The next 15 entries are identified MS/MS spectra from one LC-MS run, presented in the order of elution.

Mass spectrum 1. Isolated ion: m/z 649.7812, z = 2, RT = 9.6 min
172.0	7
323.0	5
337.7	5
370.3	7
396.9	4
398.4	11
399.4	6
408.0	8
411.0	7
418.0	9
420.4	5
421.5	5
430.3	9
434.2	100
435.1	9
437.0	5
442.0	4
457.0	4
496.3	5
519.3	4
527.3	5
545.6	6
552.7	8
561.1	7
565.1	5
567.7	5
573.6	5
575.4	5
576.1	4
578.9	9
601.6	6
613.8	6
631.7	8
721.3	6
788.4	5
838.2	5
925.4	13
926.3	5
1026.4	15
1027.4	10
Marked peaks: 434.2 = y4, 1026.4 = y9, 925.4 = y8, 1027.4 = y9 M+1, 435.1 = y4 M+1, 172.0 = b2, 926.3 = y8 M+1
Assignment: NGTTSEQM(ox)TADK, very likely
Modified residues: oxidation on M8 | Calculated mass: 1297.5456 Da | Observed mass: 1297.548 Da

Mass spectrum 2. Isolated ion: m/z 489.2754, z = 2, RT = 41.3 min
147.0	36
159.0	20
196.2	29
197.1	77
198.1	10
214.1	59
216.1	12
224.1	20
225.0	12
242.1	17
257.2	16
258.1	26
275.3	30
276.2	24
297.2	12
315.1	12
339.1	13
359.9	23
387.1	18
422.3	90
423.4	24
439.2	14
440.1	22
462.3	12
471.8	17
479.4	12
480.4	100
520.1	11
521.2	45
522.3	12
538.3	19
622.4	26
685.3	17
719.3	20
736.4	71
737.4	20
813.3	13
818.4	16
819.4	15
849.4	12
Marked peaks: 480.4 = p-H2O 2+, 422.3 = y3, 736.4 = y6, 214.1 = a2, 521.2 = y4, 147.0 = y1, 275.3 = y2, 622.4 = y5, 258.1 = y2-NH3, 423.4 = y3 M+1, 440.1 = b4-NH3, 224.1 = b2-H2O, 737.4 = y6 M+1, 538.3 = b5-H2O, 685.3 = b6-H2O, 242.1 = b2, 257.2 = y2-H2O, 439.2 = b4-H2O, 813.3 = b7-H2O, 339.1 = b3-NH3, 522.3 = y4 M+1, 849.4 = y7
Assignment: QINTVFQK, near certain
Modified residues: none | Calculated mass: 976.5342 Da | Observed mass: 976.536 Da

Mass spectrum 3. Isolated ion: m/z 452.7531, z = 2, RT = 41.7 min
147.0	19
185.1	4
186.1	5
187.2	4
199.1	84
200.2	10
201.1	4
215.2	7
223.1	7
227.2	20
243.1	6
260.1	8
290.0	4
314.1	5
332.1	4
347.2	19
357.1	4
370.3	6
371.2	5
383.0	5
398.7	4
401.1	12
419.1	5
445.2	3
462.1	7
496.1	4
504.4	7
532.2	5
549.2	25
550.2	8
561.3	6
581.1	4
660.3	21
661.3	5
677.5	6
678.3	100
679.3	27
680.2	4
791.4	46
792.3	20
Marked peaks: 678.3 = y6, 199.1 = a2, 791.4 = y7, 679.3 = y6 M+1, 549.2 = y5, 660.3 = y6-H2O, 227.2 = b2, 792.3 = y7 M+1, 147.0 = y1, 347.2 = y3, 260.1 = y2, 550.2 = y5 M+1, 462.1 = y4, 243.1 = y2-NH3, 532.2 = y5-NH3, 445.2 = y4-NH3
Assignment: LLESDSLK, near certain
Modified residues: none | Calculated mass: 903.4913 Da | Observed mass: 903.492 Da

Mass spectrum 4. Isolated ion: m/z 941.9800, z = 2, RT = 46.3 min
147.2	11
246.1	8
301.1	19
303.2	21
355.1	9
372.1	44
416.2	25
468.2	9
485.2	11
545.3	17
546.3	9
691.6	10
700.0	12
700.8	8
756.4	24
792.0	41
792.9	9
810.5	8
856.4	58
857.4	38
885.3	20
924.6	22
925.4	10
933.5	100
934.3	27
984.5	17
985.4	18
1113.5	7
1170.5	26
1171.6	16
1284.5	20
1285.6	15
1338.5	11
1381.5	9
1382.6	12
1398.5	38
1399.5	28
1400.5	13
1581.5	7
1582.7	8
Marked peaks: 856.4 = y8, 372.1 = b4, 792.0 = y15 2+, 1398.5 = y13, 857.4 = y8 M+1, 1399.5 = y13 M+1, 1170.5 = y11, 416.2 = y4, 756.4 = y14 2+, 303.2 = y3, 885.3 = y17 2+, 1284.5 = y12, 301.1 = b3, 545.3 = y5, 984.5 = y9, 1171.6 = y11 M+1, 1285.6 = y12 M+1, 700.0 = y13 2+, 485.2 = b5, 147.2 = y1, 1338.5 = b13, 468.2 = b5-NH3, 355.1 = b4-NH3, 246.1 = y2, 810.5 = b16-H2O 2+, 1582.7 = y15, 1113.5 = y10
Assignment: NGEAINNGEKPVDELGVK, near certain
Modified residues: none | Calculated mass: 1881.9432 Da | Observed mass: 1881.945 Da

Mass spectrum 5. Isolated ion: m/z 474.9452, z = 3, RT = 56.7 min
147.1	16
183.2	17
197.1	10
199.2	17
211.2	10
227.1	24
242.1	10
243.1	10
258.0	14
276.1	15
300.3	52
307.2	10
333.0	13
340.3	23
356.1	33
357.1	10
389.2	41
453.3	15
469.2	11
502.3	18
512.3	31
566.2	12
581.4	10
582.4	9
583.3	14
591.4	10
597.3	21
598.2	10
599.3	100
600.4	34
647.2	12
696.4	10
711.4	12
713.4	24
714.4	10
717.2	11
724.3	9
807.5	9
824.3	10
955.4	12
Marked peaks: 599.3 = y5, 300.3 = y5 2+, 389.2 = y3, 600.4 = y5 M+1, 356.1 = b6 2+, 713.4 = y6, 597.3 = b5, 502.3 = y4, 147.1 = y1, 276.1 = y2, 955.4 = y8, 591.4 = y10 2+, 581.4 = y5-H2O, 598.2 = b5 M+1, 696.4 = y6-NH3, 242.1 = b2, 824.3 = b7, 714.4 = y6 M+1
Assignment: IKPEEINPLLEK, near certain
Modified residues: none | Calculated mass: 1421.8130 Da | Observed mass: 1421.814 Da

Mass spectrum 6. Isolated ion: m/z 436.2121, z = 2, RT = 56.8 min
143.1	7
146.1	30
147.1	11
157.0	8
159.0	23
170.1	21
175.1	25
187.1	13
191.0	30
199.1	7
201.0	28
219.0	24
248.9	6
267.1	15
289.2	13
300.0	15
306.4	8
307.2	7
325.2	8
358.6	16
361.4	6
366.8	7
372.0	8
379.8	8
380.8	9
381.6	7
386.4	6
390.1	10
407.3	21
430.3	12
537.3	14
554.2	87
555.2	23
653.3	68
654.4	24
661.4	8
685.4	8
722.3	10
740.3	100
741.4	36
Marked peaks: 740.3 = y6, 554.2 = y4, 653.3 = y5, 741.4 = y6 M+1, 191.0 = a2, 201.0 = b2-H2O, 175.1 = y1, 654.4 = y5 M+1, 219.0 = b2, 555.2 = y4 M+1, 407.3 = y3, 300.0 = b3-H2O, 289.2 = y2-NH3, 390.1 = y3-NH3, 157.0 = y1-H2O
Assignment: MSVFTMR, near certain
Modified residues: none | Calculated mass: 870.4092 Da | Observed mass: 870.410 Da

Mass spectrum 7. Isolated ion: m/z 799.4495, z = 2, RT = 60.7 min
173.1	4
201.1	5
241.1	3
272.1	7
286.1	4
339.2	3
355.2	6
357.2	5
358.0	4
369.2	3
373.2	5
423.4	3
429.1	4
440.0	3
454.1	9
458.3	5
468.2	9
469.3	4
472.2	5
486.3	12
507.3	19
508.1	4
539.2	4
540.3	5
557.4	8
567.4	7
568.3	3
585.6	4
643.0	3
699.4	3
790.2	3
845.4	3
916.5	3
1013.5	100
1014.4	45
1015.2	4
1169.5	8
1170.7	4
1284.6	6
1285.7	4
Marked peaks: 1013.5 = y9, 1014.4 = y9 M+1, 507.3 = y9 2+, 486.3 = b5, 468.2 = b5-H2O, 557.4 = a6, 1169.5 = y11, 567.4 = b6-H2O, 1284.6 = y12, 458.3 = a5, 201.1 = b2, 173.1 = a2, 1285.7 = y12 M+1, 1170.7 = y11 M+1, 429.1 = b4, 643.0 = y12 2+, 423.4 = y7 2+, 699.4 = y13 2+, 916.5 = y8, 845.4 = y7, 568.3 = b6-H2O M+1
Assignment: VTIDGVPANLTDVKR, near certain
Modified residues: none | Calculated mass: 1596.8835 Da | Observed mass: 1596.884 Da

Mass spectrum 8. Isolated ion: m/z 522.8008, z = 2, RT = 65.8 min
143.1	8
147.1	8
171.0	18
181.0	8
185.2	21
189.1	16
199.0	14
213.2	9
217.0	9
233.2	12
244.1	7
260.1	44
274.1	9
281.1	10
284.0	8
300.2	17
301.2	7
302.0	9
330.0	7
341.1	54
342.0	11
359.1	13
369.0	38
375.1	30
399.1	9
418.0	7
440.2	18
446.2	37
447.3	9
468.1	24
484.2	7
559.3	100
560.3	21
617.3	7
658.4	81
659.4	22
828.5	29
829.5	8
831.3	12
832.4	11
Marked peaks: 559.3 = y5, 658.4 = y6, 260.1 = y2, 369.0 = b4-H2O, 446.2 = y4, 375.1 = y3, 828.5 = y8, 468.1 = b5-H2O, 659.4 = y6 M+1, 560.3 = y5 M+1, 189.1 = a2, 199.0 = b2-H2O, 359.1 = a4, 447.3 = y4 M+1, 217.0 = b2, 274.1 = b3, 147.1 = y1, 829.5 = y8 M+1, 330.0 = y6 2+
Assignment: ESGLVLADLK, near certain
Modified residues: none | Calculated mass: 1043.5863 Da | Observed mass: 1043.587 Da

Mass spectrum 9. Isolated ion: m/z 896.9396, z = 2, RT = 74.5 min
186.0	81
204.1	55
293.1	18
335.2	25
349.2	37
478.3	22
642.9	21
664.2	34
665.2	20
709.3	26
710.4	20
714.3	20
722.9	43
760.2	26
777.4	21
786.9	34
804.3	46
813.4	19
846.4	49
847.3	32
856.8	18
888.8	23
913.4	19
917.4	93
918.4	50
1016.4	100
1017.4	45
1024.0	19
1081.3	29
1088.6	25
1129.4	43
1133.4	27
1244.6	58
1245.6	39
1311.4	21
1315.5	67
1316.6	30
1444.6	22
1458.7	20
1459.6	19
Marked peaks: 1016.4 = y9, 917.4 = y8, 186.0 = b2, 1315.5 = y12, 1244.6 = y11, 204.1 = y2, 918.4 = y8 M+1, 846.4 = y7, 804.3 = y14 2+, 1017.4 = y9 M+1, 722.9 = y13 2+, 1129.4 = y10, 1245.6 = y11 M+1, 349.2 = b3, 664.2 = b6, 847.3 = y7 M+1, 1316.6 = y12 M+1, 760.2 = b7-NH3, 709.3 = y6, 335.2 = y3, 1444.6 = y13, 478.3 = b4, 1311.4 = b12, 777.4 = b7, 1458.7 = b13, 1459.6 = b13 M+1
Assignment: ANYEADIVAHNLFMGK, near certain
Modified residues: none | Calculated mass: 1791.8614 Da | Observed mass: 1791.865 Da

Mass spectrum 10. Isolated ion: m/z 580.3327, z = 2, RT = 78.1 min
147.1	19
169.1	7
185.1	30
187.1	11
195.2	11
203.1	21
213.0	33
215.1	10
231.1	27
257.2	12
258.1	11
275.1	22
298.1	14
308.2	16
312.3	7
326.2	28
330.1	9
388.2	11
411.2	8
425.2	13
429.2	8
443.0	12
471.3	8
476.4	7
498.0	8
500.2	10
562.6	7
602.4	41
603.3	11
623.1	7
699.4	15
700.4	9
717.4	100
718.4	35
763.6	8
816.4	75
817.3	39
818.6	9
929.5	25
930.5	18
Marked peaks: 717.4 = y6, 816.4 = y7, 602.4 = y5, 817.3 = y7 M+1, 718.4 = y6 M+1, 213.0 = b2-H2O, 326.2 = b3-H2O, 231.1 = b2, 929.5 = y8, 275.1 = y2, 203.1 = a2, 147.1 = y1, 930.5 = y8 M+1, 699.4 = y6-H2O, 425.2 = b4-H2O, 257.2 = y2-H2O, 388.2 = y3, 603.3 = y5 M+1, 700.4 = y6-H2O M+1
Assignment: ETIVDTLLQK, near certain
Modified residues: none | Calculated mass: 1158.6496 Da | Observed mass: 1158.651 Da

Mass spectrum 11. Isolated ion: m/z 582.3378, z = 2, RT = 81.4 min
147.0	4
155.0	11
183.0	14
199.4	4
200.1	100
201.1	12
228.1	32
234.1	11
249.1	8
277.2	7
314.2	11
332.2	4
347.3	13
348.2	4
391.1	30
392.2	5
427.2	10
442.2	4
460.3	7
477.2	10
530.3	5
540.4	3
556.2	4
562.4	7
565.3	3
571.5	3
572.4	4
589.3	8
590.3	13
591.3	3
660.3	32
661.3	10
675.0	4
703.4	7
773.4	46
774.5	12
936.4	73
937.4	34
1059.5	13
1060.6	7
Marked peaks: 200.1 = a2, 936.4 = y8, 773.4 = y7, 937.4 = y8 M+1, 660.3 = y6, 228.1 = b2, 391.1 = b3, 347.3 = y3, 774.5 = y7 M+1, 234.1 = y2, 661.3 = y6 M+1, 589.3 = y5, 460.3 = y4, 392.2 = b3 M+1, 572.4 = y5-NH3, 147.0 = y1, 442.2 = y4-H2O
Assignment: NLYIAEILSK, near certain
Modified residues: none | Calculated mass: 1162.6598 Da | Observed mass: 1162.661 Da

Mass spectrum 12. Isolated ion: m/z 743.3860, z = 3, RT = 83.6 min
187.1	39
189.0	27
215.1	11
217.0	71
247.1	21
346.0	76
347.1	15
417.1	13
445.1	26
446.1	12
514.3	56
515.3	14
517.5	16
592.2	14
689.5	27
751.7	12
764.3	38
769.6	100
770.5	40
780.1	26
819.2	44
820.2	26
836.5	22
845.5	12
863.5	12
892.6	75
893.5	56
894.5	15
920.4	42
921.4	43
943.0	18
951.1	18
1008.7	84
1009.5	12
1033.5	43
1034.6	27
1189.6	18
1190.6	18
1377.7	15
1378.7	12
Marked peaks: 769.6 = y14 2+, 346.0 = b3, 892.6 = y16 2+, 217.0 = b2, 514.3 = y4, 819.2 = y15 2+, 1033.5 = y9, 920.4 = y8, 764.3 = y6, 1034.6 = y9 M+1, 689.5 = y13 2+, 189.0 = a2, 445.1 = b4, 1189.6 = y11, 517.5 = y9 2+, 1377.7 = y13, 592.2 = b5, 515.3 = y4 M+1, 417.1 = y3 or a4, 1378.7 = y13 M+1, 863.5 = y7, 845.5 = y7-H2O
Assignment: SEEVFVC(cam)STGVIGVHLPLER, near certain
Modified residues: carbamidomethylation on C7 | Calculated mass: 2227.1307 Da | Observed mass: 2227.136 Da

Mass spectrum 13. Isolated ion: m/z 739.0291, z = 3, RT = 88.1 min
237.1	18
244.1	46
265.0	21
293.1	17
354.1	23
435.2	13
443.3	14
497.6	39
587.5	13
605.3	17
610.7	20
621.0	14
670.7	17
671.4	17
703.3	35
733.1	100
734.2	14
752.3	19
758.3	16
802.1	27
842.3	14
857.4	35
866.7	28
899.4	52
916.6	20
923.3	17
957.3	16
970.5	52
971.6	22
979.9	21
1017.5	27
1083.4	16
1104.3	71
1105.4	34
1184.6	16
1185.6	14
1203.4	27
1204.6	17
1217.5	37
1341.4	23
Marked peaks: 733.1 = p-H2O 3+, 1104.3 = y9, 970.5 = y16-H2O 2+, 244.1 = y2, 857.4 = y14-H2O 2+ or b7-H2O, 1105.4 = y9 M+1, 866.7 = y14 2+, 1203.4 = y10, 802.1 = y13 2+, 354.1 = b3-NH3, 979.9 = y16 2+, 923.3 = y15 2+, 670.7 = y11 2+, 957.3 = y8, 758.3 = b6-H2O, 621.0 = b10-H2O 2+, 842.3 = y7
Assignment: QELLEYVHVFDNYYGTPK, near certain
Modified residues: none | Calculated mass: 2214.0633 Da | Observed mass: 2214.065 Da

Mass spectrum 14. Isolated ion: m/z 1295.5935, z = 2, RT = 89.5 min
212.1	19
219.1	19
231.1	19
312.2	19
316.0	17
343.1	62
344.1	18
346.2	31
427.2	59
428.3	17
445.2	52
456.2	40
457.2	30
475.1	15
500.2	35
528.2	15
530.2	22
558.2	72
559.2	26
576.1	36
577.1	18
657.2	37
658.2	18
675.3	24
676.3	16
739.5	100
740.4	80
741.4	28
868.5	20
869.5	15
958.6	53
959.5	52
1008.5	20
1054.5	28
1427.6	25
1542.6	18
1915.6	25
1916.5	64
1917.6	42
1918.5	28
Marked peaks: 739.5 = y7, 558.2 = b5-H2O, 343.1 = y3, 427.2 = b4-H2O, 958.6 = y16 2+, 445.2 = b4, 456.2 = y4, 657.2 = b6-H2O, 576.1 = b5, 1054.5 = y9, 559.2 = b5-H2O M+1, 675.3 = b6, 868.5 = y8, 312.2 = b3-H2O, 231.1 = b2, 658.2 = b6-H2O M+1, 577.1 = b5 M+1, 428.3 = b4-H2O M+1
Assignment: ETVDMVPNYDENEWEPSVLPAR, very likely
Modified residues: none | Calculated mass: 2589.1693 Da | Observed mass: 2589.172 Da

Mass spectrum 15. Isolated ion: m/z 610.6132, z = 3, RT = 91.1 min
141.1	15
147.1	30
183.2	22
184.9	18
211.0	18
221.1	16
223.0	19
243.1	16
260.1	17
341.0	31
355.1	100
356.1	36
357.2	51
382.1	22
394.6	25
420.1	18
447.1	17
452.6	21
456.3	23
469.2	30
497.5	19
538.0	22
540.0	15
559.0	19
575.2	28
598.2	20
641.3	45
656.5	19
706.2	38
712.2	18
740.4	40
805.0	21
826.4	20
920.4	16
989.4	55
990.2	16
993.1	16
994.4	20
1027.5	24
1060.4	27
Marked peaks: 989.4 = y7, 469.2 = y3, 1060.4 = y8, 382.1 = b3, 826.4 = y6, 598.2 = y4, 990.2 = y7 M+1
Assignment: YMSYQPAYDLEFFR, near certain
Modified residues: none | Calculated mass: 1828.8131 Da | Observed mass: 1828.818 Da

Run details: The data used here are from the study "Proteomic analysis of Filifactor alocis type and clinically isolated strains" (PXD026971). The biological source of the sample is Filifactor alocis. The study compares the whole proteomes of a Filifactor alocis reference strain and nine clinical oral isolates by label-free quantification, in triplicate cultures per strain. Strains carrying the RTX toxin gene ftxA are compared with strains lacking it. Plate-grown cells (FAA, anaerobic, 3 days) suspended in PBS, digested with PreOmics iST kit; nano-LC C18 (EASY-Spray) 110 min gradient, Orbitrap Fusion DDA, HCD ion trap MS/MS; pooled reference sample for Progenesis label-free quantification. The sample: material: cells; medium: fastidious anaerobe agar; time: 3 days; extract: tryptic digest (PreOmics iST). Proteins were proteolysed with trypsin. Setup: Orbitrap Fusion, HCD. MS2 resolution: low (0.5 m/z tolerance).